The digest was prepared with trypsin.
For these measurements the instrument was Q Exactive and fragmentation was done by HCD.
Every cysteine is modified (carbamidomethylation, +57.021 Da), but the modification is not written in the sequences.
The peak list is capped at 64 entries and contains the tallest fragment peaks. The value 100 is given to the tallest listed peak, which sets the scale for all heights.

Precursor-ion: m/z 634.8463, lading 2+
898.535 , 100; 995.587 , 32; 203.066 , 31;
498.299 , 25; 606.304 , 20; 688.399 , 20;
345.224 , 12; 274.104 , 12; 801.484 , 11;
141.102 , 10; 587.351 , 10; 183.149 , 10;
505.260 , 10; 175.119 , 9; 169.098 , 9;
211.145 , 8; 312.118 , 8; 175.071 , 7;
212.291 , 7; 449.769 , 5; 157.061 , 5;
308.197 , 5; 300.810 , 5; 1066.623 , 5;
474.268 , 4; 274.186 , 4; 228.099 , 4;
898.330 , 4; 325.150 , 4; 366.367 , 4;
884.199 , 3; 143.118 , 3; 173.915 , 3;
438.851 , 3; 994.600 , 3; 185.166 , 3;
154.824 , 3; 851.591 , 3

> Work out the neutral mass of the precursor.
The m/z less the proton mass (1.00728), all multiplied by 2, is 1267.678 Da.

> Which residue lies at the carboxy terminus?
Arginine, symbol R.

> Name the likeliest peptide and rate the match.
SDAPPLTLEGIR (confidence 0.99)

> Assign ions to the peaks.
175.119  y1
345.224  y3
474.268  y4
587.351  y5
688.399  y6
801.484  y7
898.535  y8
449.769  y8²⁺
995.587  y9
498.299  y9²⁺
1066.623  y10
203.066  b2
274.104  b3
175.071  a2
141.102  int. AP-CO
169.098  int. AP
183.149  int. PL-CO
211.145  int. PL
308.197  int. PPL

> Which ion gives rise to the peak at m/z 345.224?
Ion: y3. m/z: 345.224. Corresponds to the last 3 residues (GIR), charge 1+.

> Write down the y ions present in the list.
y1, y3, y4, y5, y6, y7, y8, y9 and y10.

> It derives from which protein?
NADH:ubiquinone oxidoreductase subunit AB1 (Ndufab1, A0ABK0LEF7), residues 69 to 80.